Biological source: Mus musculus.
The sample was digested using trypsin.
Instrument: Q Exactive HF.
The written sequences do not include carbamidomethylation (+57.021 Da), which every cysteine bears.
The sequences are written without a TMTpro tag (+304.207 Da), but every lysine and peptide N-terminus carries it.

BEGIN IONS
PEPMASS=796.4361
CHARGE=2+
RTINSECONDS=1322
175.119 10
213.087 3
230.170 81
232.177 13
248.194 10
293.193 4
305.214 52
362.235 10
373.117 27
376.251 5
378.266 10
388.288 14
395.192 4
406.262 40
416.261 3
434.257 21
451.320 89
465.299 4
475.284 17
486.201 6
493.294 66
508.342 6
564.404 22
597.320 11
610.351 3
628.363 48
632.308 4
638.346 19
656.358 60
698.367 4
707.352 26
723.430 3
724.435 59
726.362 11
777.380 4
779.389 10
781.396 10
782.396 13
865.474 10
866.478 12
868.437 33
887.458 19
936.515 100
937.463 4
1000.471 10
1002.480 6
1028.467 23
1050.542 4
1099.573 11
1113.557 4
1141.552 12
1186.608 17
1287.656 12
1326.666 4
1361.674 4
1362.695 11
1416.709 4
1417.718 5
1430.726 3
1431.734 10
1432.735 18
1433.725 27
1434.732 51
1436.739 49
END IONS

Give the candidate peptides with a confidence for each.
TSYPDCIK (99%)

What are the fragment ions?
mz,ion
451.320,y1 +K
564.404,y2 +I
724.435,y3 +C
936.515,y5 +PD
1099.573,y6 +Y
1186.608,y7 +S
406.262,b1 +T
493.294,b2 +S
656.358,b3 +Y
868.437,b5 +PD
1028.467,b6 +C
1141.552,b7 +I
475.284,b2-H2O
638.346,b3-H2O
378.266,a1
465.299,a2
628.363,a3
1000.471,a6
1113.557,a7
213.087,int. PD
373.117,int. PDC
486.201,int. PDCI
305.214,whole tag

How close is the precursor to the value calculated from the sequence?
Expected m/z 796.4359; deviation +0.2 ppm.

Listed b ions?
b1, b2, b3, b5, b6 and b7.